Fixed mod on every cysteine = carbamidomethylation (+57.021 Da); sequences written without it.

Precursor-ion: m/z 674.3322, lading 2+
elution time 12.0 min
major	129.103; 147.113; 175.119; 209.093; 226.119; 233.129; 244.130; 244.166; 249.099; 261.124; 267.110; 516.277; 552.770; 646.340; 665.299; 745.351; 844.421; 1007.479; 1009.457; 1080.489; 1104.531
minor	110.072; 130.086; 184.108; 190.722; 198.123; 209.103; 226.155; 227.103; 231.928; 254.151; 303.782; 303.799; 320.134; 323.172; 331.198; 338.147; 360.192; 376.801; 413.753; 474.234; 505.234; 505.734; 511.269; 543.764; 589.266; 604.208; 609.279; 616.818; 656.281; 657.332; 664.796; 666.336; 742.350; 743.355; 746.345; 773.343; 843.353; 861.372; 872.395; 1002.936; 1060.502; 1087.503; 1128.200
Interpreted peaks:
* 129.103 = y1-H2O
* 130.086 = y1-NH3
* 147.113 = y1
* 226.119 = b2-H2O
* 226.155 = y2-H2O
* 227.103 = b2-NH3
* 233.129 = int. PY-CO
* 244.130 = b2
* 244.166 = y2
* 261.124 = int. PY
* 323.172 = b3-H2O
* 331.198 = y3
* 360.192 = int. PYV
* 474.234 = int. PYVN
* 516.277 = y5
* 543.764 = y10-H2O(2+)
* 552.770 = y10(2+)
* 589.266 = int. PYVND
* 616.818 = y11(2+)
* 745.351 = y7
* 844.421 = y8
* 1007.479 = y9
* 1087.503 = y10-NH3
* 1104.531 = y10
Candidate: DKPYVNDQGSPK - 99%
Mods: none | Share of listed intensity explained: 63% | Bond coverage: 9 of 11 | Protein match: Hemicentin-1-like (LOC116303034, A0A6P8IMS7)

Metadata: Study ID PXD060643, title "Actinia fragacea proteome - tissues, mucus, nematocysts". The sample derives from Actinia fragacea. Conditions of this sample: extract: SDT buffer protein extract, trypsin digest. Peptides were produced with trypsin as the protease. Instrument used: Q Exactive HF. Fragmentation used: HCD.